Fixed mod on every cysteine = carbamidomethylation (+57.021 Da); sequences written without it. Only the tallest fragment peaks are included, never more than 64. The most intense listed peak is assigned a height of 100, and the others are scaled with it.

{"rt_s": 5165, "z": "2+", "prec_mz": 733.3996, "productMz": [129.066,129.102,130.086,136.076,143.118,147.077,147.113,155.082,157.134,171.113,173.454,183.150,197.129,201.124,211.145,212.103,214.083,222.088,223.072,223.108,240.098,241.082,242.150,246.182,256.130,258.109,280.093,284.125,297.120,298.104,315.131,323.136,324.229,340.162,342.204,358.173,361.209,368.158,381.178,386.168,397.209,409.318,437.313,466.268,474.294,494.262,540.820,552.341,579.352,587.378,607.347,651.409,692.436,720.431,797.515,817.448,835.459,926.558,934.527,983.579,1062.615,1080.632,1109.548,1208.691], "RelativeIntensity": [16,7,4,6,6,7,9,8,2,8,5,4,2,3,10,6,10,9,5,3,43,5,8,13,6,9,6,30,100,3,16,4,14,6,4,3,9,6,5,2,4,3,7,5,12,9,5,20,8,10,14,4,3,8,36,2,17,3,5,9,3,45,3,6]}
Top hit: EQGAPGEPLLLDVK
How sure: 0.99
Share of listed intensity explained: 76%
Backbone bonds with an ion: 11 of 13
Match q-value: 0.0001
Source protein: Pyruvate synthase (nifJ, D5RDA3)
Observed mass: 1464.785 Da
Order not fixed by the main ion series: E1-Q2, P8-L9
Explained peaks: 147.11: y1 +K; 246.18: y2 +V; 361.21: y3 +D; 474.29: y4 +L; 587.38: y5 +L; 797.52: y7 +PL; 926.56: y8 +E; 983.58: y9 +G; 1080.63: y10 +P; 540.82: y10^2+; 1208.69: y12 +GA; 258.11: b2 +EQ; 315.13: b3 +G; 386.17: b4 +A; 129.10: y1-H2O; 130.09: y1-NH3; 1062.62: y10-H2O; 240.10: b2-H2O; 241.08: b2-NH3; 297.12: b3-H2O; 298.10: b3-NH3; 368.16: b4-H2O; 358.17: a4; 129.07: int. GA; 155.08: int. PG; 183.15: int. PL-CO; 211.15: int. PL; 284.13: int. PGE; 324.23: int. PLL; 342.20: int. LLD; 381.18: int. PGEP; 397.21: int. GEPL; 437.31: int. PLLL; 494.26: int. PGEPL; 552.34: int. PLLLD; 607.35: int. PGEPLL; 651.41: int. PLLLDV

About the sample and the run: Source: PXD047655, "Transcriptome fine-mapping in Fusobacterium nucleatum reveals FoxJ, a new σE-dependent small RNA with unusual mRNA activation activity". The sample derives from Fusobacterium nucleatum subsp. nucleatum ATCC 23726. Sample conditions: strain: ATCC 23726; material: cells; genome: NZ_CP028109.1. Cleavage enzyme: trypsin. MS instrument: Orbitrap Fusion | fragmentation: HCD.